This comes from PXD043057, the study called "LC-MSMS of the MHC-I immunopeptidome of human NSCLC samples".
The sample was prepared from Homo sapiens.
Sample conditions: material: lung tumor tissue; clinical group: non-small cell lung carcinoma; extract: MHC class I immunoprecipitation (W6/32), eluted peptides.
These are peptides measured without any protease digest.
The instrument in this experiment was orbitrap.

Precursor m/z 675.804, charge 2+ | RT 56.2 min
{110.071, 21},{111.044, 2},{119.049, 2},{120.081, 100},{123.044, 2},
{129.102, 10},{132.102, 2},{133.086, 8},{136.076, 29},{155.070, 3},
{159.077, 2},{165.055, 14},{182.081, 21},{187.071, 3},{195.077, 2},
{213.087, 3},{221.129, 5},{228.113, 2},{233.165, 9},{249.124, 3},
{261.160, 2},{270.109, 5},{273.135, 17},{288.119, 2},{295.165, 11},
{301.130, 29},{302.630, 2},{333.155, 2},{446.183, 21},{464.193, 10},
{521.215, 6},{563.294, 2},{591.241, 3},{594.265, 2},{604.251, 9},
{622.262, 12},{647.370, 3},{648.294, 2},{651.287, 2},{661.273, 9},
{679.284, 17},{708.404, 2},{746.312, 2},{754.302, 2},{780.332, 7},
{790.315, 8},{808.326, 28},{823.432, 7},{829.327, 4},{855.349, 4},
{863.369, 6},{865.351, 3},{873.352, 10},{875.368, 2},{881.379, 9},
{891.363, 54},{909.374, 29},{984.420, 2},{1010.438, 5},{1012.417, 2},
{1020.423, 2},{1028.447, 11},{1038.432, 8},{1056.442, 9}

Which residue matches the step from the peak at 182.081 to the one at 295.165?
Difference 113.084, in line with leucine or isoleucine (L/I) (residue mass 113.084).

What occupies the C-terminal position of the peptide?
It is tyrosine (Y).

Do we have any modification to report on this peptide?
No, none.

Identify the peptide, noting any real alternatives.
1. HYYGTGETFLY (confident)

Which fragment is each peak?
182.081 [y1], 295.165 [y2], 301.130 [b2], 464.193 [b3], 521.215 [b4], 622.262 [b5], 679.284 [b6], 808.326 [b7], 909.374 [b8], 1056.442 [b9], 446.183 [b3-H2O], 604.251 [b5-H2O], 302.630 [b5-H2O(2+)], 661.273 [b6-H2O], 790.315 [b7-H2O], 891.363 [b8-H2O], 1038.432 [b9-H2O], 273.135 [a2], 594.265 [a5], 651.287 [a6], 780.332 [a7], 881.379 [a8], 1028.447 [a9], 159.077 [GT internal], 187.071 [GE internal], 221.129 [TF-CO internal], 233.165 [FL-CO internal], 249.124 [TF internal], 261.160 [FL internal], 270.109 [TGE-H2O internal], 288.119 [TGE internal], 110.071 [Imm-H], 120.081 [Imm-F], 136.076 [Imm-Y]

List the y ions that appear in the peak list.
y1 and y2.

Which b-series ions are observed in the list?
b2, b3, b4, b5, b6, b7, b8 and b9.

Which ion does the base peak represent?
Ion Imm-F is the peak at m/z 120.081: the immonium ion of phenylalanine.